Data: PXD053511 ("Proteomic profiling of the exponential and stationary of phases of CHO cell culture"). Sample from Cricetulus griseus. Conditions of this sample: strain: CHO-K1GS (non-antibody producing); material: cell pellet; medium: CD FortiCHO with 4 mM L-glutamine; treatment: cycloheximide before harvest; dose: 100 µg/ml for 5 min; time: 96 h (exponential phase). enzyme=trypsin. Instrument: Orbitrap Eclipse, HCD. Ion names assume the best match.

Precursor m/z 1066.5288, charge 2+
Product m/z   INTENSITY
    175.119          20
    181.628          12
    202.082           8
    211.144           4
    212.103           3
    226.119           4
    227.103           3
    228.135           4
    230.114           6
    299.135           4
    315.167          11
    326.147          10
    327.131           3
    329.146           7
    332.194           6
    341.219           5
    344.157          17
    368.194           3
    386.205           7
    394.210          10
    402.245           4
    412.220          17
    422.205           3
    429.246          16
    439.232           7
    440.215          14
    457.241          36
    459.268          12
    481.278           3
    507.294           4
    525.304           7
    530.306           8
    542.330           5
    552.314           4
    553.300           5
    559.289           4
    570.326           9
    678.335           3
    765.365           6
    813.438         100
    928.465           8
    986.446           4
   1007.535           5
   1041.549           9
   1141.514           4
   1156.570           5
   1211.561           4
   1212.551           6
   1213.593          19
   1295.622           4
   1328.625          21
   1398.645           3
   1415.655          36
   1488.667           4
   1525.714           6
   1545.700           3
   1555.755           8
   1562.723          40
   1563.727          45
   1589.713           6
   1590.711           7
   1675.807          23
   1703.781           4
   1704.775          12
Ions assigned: y1 175.119 | y4 402.245 | y5 459.268 | y6 530.306 | y8 813.438 | y9 928.465 | y10 1041.549 | y11 1156.570 | y12 1213.593 | y13 1328.625 | y14 1415.655 | y15 1562.723 | y16 1675.807 | b3 230.114 | b4 344.157 | b5 457.241 | b6 570.326 | y15-NH3 1545.700 | b3-H2O 212.103 | b4-H2O 326.147 | b4-NH3 327.131 | b5-H2O 439.232 | b5-NH3 440.215 | b6-H2O 552.314 | b6-NH3 553.300 | b14-H2O 1398.645 | a5 429.246 | a6 542.330 | int. SN 202.082 | int. NI 228.135 | int. SNI 315.167 | int. NII 341.219 | int. ASNI 386.205 | y15 13C 1563.727
Candidate sequences:
#1 AASNIIFSN(deam)GDLDPWAGGGIR (secure)
Molecular formula: C94H142N26O31 | Precursor error: +4.5 ppm | Matched intensity: 75% | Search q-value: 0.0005 | Observed mass: 2131.043 Da